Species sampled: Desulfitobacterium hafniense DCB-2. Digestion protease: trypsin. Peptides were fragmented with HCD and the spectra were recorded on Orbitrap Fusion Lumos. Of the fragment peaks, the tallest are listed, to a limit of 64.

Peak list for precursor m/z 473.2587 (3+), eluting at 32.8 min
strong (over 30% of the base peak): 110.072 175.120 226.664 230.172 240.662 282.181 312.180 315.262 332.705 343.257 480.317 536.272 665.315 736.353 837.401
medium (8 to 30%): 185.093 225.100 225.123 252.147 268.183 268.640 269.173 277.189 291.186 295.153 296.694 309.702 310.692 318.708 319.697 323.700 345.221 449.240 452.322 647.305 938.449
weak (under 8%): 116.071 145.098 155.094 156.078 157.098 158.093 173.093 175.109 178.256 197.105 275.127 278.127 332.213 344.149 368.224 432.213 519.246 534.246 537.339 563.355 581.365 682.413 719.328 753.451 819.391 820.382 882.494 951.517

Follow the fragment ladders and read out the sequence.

The precursor is at m/z 473.2587, its charge is 3+, and its neutral mass is 1416.754 Da.

Reading from the C-terminal end, the y series starts at water plus a proton (19.018):
y1 175.120: +156.102 = R
y2 312.180: +137.060 = H
y3 449.240: +137.060 = H
y4 536.272: +87.032 = S
y5 665.315: +129.043 = E
y6 736.353: +71.038 = A
y7 837.401: +101.048 = T
y8 938.449: +101.048 = T
Intact peptide (MH+) less the final y ion: 479.31 = a gap (could be H + L/I, after taking off the terminal +229.16, in either order)

Reading the b ions from the N-terminus, with a proton (1.007) as the start:
b1 343.257: +342.250 = L/I with the terminal +229.16
b2 480.317: +137.060 = H
b3 581.365: +101.048 = T
b4 682.413: +101.048 = T
b5 753.451: +71.038 = A
b6 882.494: +129.043 = E

The spectrum matches [TMT6plex]-LHTTAESHHR, whose calculated mass is 1416.742 Da. Telling L from I takes more than these masses.

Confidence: secure, 99%
Fragment assignments: 175.120 -> y1, 312.180 -> y2, 449.240 -> y3, 225.123 -> y3(2+), 536.272 -> y4, 268.640 -> y4(2+), 665.315 -> y5, 736.353 -> y6, 837.401 -> y7, 938.449 -> y8, 343.257 -> b1, 480.317 -> b2, 240.662 -> b2(2+), 581.365 -> b3, 291.186 -> b3(2+), 682.413 -> b4, 753.451 -> b5, 882.494 -> b6, 158.093 -> y1-17, 295.153 -> y2-17, 432.213 -> y3-17, 519.246 -> y4-17, 647.305 -> y5-18, 719.328 -> y6-17, 819.391 -> y7-18, 820.382 -> y7-17, 563.355 -> b3-18, 282.181 -> b3-18(2+), 332.705 -> b4-18(2+), 368.224 -> b5-18(2+), 951.517 -> b7-18, 315.262 -> a1, 452.322 -> a2, 145.098 -> internal-TA-28, 173.093 -> internal-TA, 197.105 -> internal-SH-28, 225.100 -> internal-SH, 275.127 -> internal-HH, 110.072 -> imm H, 230.172 -> intact tag